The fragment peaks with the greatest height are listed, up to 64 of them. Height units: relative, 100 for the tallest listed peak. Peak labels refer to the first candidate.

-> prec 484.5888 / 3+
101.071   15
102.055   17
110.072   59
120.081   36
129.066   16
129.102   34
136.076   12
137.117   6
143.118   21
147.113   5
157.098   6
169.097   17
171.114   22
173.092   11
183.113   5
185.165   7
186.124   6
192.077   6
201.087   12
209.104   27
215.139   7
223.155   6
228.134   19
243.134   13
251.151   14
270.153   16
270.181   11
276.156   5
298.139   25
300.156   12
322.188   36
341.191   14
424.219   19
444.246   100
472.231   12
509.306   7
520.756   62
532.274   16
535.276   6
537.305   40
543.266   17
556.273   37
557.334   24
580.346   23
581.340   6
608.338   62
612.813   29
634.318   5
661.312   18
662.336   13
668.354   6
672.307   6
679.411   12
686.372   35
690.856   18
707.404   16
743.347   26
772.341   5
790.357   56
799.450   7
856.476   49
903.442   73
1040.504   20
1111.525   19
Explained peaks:
- 101.071: a2+
- 102.055: Imm-E
- 110.072: Imm-H
- 129.066: b2+
- 228.134: b3+
- 270.181: internal GVL
- 322.188: internal LAH
- 520.756: y8++
- 532.274: y4+
- 556.273: y9++
- 612.813: y10++
- 661.312: y5+
- 690.856: y12++
- 772.341: y6-H2O+
- 790.357: y6+
- 903.442: y7+
- 1040.504: y8+
- 1111.525: y9+
Potential peptides:
1. AGVLAHLEEERDL 0.99
Mods: none
Molecular formula: C62H102N18O22
Monoisotopic mass: 1450.7416 Da
Share of listed intensity explained: 39%
Observed mass: 1450.745 Da
Stretches of unproven order: E10-L13

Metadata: Species: Homo sapiens. Experimental condition: material: cultured cells; method: SILAC triplex (light, medium, heavy), Q Exactive HCD DDA; mixed cell types: embryonic stem cells, embryonic stem cell-derived MSC, bone marrow-derived MSC; extract: chromatin-bound protein fraction; fraction: 2. MS2 fragmentation method: HCD.